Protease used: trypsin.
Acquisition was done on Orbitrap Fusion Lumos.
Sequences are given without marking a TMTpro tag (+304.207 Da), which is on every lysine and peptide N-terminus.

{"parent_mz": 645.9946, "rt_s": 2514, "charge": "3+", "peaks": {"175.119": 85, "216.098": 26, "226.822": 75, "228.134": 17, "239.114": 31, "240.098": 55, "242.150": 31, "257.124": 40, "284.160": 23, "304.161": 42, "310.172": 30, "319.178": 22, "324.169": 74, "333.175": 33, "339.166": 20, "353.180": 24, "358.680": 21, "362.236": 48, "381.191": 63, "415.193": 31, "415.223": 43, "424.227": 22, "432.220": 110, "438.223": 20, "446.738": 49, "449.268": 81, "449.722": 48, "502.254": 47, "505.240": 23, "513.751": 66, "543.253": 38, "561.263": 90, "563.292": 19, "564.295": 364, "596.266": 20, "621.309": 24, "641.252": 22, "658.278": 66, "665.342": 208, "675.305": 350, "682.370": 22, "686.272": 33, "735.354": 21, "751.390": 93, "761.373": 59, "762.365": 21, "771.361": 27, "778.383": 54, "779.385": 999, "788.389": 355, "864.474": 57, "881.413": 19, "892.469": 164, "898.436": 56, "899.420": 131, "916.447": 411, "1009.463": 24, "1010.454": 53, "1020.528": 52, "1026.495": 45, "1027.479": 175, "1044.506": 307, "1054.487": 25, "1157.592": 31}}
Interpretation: GSDTNIQQLNEQER (very high)
Intensity explained: 83% | Backbone bonds with an ion: 13 of 13 | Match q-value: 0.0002 | Neutral mass: 1934.962 Da
Peak annotations:
y1 175.119
y2 304.161
y3 432.220
y4 561.263
y5 675.305
y6 788.389
y7 916.447
y8 1044.506
y9 1157.592
b1 362.236
b2 449.268
b3 564.295
b4 665.342
b5 779.385
b6 892.469
b7 1020.528
y3-NH3 415.193
y4-H2O 543.253
y5-NH3 658.278
y6-NH3 771.361
y7-H2O 898.436
y7-NH3 899.420
y7-H2O++ 449.722
y8-H2O 1026.495
y8-NH3 1027.479
y8-H2O++ 513.751
y12-H2O++ 735.354
b5-H2O 761.373
b5-NH3 762.365
a5 751.390
a6 864.474
int TN 216.098
int NI 228.134
int IQ 242.150
int QQ 257.124